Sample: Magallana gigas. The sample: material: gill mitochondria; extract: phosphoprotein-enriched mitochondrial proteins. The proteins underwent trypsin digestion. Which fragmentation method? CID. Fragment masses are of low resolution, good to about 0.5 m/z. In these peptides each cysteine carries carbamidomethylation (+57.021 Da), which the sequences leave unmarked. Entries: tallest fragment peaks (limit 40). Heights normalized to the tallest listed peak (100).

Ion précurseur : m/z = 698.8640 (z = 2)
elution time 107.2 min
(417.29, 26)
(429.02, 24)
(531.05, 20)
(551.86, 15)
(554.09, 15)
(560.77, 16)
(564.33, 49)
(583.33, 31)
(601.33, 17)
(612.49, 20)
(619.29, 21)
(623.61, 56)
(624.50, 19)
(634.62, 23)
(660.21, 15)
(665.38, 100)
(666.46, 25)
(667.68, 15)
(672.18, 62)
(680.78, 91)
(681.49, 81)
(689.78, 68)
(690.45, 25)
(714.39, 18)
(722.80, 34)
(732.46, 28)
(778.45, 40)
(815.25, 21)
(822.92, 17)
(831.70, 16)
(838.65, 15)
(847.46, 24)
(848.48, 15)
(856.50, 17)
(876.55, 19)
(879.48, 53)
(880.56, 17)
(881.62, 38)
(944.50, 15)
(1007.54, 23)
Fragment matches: 417.29 (y3), 564.33 (y4), 665.38 (y5), 778.45 (y6), 879.48 (y7), 1007.54 (y8), 634.62 (y10^2+), 619.29 (b5), 732.46 (b6), 601.33 (b5-H2O), 714.39 (b6-H2O), 689.78 (precursor-H2O^2+), 666.46 (y5 13C), 880.56 (y7 13C)
Interpretation: EFLQTLTFQNR
Posterior probability: 99%
Matched intensity: 41%
Backbone bonds with an ion: 7 of 10